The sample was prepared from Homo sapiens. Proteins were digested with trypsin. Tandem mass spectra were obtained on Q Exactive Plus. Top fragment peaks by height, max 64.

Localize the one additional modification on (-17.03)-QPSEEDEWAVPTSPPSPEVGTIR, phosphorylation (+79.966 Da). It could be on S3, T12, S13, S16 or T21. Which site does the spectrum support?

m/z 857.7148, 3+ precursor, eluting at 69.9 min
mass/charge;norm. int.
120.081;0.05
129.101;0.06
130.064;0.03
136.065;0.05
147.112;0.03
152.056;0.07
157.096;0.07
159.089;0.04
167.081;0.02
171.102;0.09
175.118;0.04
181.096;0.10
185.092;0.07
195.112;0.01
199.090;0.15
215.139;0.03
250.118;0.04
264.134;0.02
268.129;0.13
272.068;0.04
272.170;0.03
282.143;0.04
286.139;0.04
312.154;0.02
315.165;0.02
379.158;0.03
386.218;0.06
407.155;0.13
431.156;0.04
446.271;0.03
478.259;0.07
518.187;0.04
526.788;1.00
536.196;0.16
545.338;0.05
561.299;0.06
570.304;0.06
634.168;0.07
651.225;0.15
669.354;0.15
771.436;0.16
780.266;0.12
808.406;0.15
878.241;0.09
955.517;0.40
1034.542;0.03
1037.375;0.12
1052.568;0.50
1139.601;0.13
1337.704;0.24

The site is S3, and the peptide is written (-17.03)-QPS(+79.97)EEDEWAVPTSPPSPEVGTIR. Ion(s) y13^2 at 669.354, b7 at 878.241 and y13 at 1337.704: match for S3, no match for T12. Agreement with y13^2 at 669.354, y11 at 1139.601 and y13 at 1337.704 is found for S3 but not for S13. y10^2 at 526.788, y9 at 955.517 and y10 at 1052.568 will fit S3 but will not fit S16.

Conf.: high
Annotated peaks: 129.101 VG-CO internal, 157.096 VG internal, 167.081 SP-H2O internal, 175.118 y1, 181.096 a2, 185.092 SP internal, 195.112 PP internal, 215.139 TI internal, 264.134 SPP-H2O internal, 268.129 PTS-H2O internal, 282.143 SPP internal, 286.139 PTS internal, 386.218 y7^2, 407.155 b4-H3PO4, 431.156 DEW internal, 446.271 y4, 478.259 y9^2, 526.788 y10^2, 536.196 b5-H3PO4, 545.338 y5, 561.299 y11-H2O^2, 570.304 y11^2, 634.168 b5, 651.225 b6-H3PO4, 669.354 y13^2, 771.436 y7, 780.266 b7-H3PO4, 878.241 b7, 955.517 y9, 1037.375 b9-H3PO4, 1052.568 y10, 1139.601 y11, 1337.704 y13